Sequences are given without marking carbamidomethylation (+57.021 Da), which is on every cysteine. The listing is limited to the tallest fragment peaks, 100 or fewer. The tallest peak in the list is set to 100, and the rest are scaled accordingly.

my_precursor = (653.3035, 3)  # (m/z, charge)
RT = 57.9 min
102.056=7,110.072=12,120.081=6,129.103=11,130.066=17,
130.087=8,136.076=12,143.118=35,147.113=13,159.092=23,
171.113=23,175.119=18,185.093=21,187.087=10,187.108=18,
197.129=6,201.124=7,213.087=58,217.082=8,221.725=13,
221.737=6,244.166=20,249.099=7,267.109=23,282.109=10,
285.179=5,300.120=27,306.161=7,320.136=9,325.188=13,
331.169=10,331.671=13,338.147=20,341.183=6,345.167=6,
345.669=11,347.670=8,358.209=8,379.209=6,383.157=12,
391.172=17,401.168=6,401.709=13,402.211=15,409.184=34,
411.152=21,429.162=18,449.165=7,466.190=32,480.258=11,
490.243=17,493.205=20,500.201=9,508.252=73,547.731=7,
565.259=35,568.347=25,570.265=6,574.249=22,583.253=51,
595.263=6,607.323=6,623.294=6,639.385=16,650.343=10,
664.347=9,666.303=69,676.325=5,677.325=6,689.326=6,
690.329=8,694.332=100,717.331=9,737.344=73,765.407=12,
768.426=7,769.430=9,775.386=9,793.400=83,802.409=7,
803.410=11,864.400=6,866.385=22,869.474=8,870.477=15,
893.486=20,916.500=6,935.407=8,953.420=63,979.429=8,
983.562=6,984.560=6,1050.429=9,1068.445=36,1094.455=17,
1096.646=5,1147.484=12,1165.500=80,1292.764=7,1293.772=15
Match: EHAAVWVPDSEATVCMR
Est. probability: 0.99
Mods: only the fixed ones; Formula: C83H128N24O27S2; Precursor error: +3.3 ppm; Bond coverage: 15 of 16; Neutral mass: 1956.889 Da
Labelled peaks: 175.119 y1 | 306.161 y2 | 466.190 y3 | 565.259 y4 | 666.303 y5 | 737.344 y6 | 866.385 y7 | 953.420 y8 | 1068.445 y9 | 1165.500 y10 | 583.253 y10 2+ | 267.109 b2 | 338.147 b3 | 409.184 b4 | 508.252 b5 | 694.332 b6 | 347.670 b6 2+ | 793.400 b7 | 449.165 y3-NH3 | 935.407 y8-H2O | 1050.429 y9-H2O | 1147.484 y10-H2O | 574.249 y10-H2O 2+ | 249.099 b2-H2O | 320.136 b3-H2O | 391.172 b4-H2O | 490.243 b5-H2O | 676.325 b6-H2O | 775.386 b7-H2O | 102.056 a1 | 480.258 a5 | 765.407 a7 | 143.118 internal AV-CO | 171.113 internal AV | 185.093 internal PD-CO | 197.129 internal VP | 201.124 internal TV | 213.087 internal PD | 217.082 internal SE | 282.109 internal PDS-H2O | 300.120 internal PDS | 379.209 internal HAAV | 429.162 internal PDSE | 500.201 internal PDSEA | 110.072 immonium H | 159.092 immonium W

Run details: Sample: Homo sapiens. Conditions of this sample: material: bladder tissue; method: LC-MS/MS, Q Exactive HF. Peptides were fragmented with HCD.